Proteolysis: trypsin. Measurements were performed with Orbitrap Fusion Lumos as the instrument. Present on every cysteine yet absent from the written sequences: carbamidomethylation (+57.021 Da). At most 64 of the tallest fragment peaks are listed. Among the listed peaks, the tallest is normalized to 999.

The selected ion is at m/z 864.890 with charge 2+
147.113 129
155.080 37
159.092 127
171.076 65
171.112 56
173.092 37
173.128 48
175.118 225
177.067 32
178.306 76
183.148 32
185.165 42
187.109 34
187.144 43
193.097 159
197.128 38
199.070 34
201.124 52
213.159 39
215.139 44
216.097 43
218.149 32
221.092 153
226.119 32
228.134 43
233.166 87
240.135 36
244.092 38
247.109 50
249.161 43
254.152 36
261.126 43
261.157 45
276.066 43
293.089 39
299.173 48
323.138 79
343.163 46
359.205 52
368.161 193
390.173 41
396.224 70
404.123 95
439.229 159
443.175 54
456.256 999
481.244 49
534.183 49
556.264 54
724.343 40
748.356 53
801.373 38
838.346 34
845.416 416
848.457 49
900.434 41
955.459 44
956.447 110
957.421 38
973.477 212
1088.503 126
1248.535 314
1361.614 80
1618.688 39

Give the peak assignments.
  175.12 y1+ +R
  359.21 y3+ +PS
  456.26 y4+ +P
  748.36 y6+ +YE
  845.42 y7+ +P
  973.48 y8+ +Q
  1088.50 y9+ +D
  1248.54 y10+ +C
  1361.61 y11+ +I
  221.09 b2+ +GY
  368.16 b3+ +F
  481.24 b4+ +I
  439.23 y4-NH3+
  955.46 y8-H2O+
  956.45 y8-NH3+
  193.10 a2+
  216.10 internal DQ-CO
  226.12 internal QP
  244.09 internal DQ
  276.07 internal CD
  404.12 internal CDQ

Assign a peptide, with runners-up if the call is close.
GYFICDQPYEPPSR [99%]

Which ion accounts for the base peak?
Ion y4+ is the peak at m/z 456.256: the last 4 residues (PPSR), charge 1+.

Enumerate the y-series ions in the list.
y1, y3, y4, y6, y7, y8, y9, y10 and y11.